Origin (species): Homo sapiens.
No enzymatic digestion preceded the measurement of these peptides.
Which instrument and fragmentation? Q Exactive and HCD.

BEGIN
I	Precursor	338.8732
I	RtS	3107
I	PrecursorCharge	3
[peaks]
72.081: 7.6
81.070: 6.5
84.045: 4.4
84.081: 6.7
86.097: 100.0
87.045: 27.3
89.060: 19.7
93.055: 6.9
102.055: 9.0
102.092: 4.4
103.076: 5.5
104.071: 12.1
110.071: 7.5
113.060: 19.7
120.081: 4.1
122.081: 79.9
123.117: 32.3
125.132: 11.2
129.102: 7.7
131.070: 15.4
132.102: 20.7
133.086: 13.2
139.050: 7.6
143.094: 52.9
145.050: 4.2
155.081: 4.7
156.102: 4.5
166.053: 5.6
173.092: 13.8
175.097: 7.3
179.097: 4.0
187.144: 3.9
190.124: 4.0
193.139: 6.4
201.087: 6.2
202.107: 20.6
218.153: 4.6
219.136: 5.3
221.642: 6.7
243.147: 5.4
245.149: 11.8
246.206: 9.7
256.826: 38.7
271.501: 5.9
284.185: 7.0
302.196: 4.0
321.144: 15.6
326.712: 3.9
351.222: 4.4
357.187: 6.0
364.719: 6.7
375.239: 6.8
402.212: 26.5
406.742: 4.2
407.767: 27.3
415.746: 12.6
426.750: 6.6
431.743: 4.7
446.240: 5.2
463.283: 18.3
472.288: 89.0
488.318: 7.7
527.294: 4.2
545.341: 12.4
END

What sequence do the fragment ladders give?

The precursor appears at m/z 338.8732 with charge 3+; its neutral mass is 1013.598 Da.

y series, read from the C-terminus, starting from water plus a proton (19.018):
y1 132.102: +113.084 = L/I
y2 219.136: +87.034 = S
y3 375.239: +156.103 = R
y4 488.318: +113.079 = L/I
y5 545.341: +57.023 = G
Interval from the last y ion to the full peptide (MH+): 469.26 = a gap (residues unknown)

From a start of one proton (1.007), the b ions read from the N-terminal end:
b2 201.087: +200.080 = a mass that would fit A + E, or C + P
b3 357.187: +156.100 = R
b5 527.294: +170.107 = a mass that would fit A + V, or G + L/I

Given the precursor mass, the b ion at 357.187 and the y ion at 545.341 break bonds that are 113.08 apart: L/I

Together the steps give (200.080 Da)RLGLRSL, with each open stretch written as its mass. L is written for L/I.

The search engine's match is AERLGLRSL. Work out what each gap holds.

200.080 = AE (calculated 200.080)
Its calculated mass is 1013.598 Da, and the precursor gives 1013.598.

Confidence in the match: strong
Not ruled out: AERLGVTRL [very weak]
Fragment assignments under the best match: 84.045 is imm(E-H2O), 86.097 is imm(L/I), 102.055 is imm(E), 132.102 is y1, 173.092 is a2, 179.097 is b3++, 201.087 is b2, 219.136 is y2, 357.187 is b3, 375.239 is y3, 407.767 is y7++, 463.283 is y8-H2O++, 472.288 is y8++, 488.318 is y4, 527.294 is b5, 545.341 is y5